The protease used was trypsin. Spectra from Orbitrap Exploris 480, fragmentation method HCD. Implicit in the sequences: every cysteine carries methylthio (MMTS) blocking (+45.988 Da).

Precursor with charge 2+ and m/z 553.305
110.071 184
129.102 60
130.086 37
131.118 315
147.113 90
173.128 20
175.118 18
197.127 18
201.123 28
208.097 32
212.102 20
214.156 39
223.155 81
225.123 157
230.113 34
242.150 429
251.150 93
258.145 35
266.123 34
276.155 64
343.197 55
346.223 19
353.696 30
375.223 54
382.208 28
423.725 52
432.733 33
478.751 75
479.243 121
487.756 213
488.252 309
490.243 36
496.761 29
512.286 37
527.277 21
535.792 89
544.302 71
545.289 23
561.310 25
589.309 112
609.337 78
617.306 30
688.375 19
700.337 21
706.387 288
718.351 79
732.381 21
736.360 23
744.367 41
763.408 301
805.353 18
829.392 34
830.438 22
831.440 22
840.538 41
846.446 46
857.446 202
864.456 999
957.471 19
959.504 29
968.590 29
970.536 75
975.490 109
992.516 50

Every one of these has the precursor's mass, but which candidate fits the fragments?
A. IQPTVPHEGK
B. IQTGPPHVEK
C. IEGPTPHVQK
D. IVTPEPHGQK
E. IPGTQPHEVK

Answer: B

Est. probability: 0.99
Ions assigned:
147.113: y1
276.155: y2
375.223: y3
512.286: y4
609.337: y5
706.387: y6
353.696: y6++
763.408: y7
382.208: y7++
864.456: y8
432.733: y8++
992.516: y9
496.761: y9++
242.150: b2
343.197: b3
129.102: y1-H2O
130.086: y1-NH3
258.145: y2-H2O
688.375: y6-H2O
846.446: y8-H2O
423.725: y8-H2O++
975.490: y9-NH3
487.756: y9-H2O++
488.252: y9-NH3++
225.123: b2-NH3
214.156: a2
544.302: precursor-H2O++
212.102: internal QT-H2O
230.113: internal QT
110.071: H immonium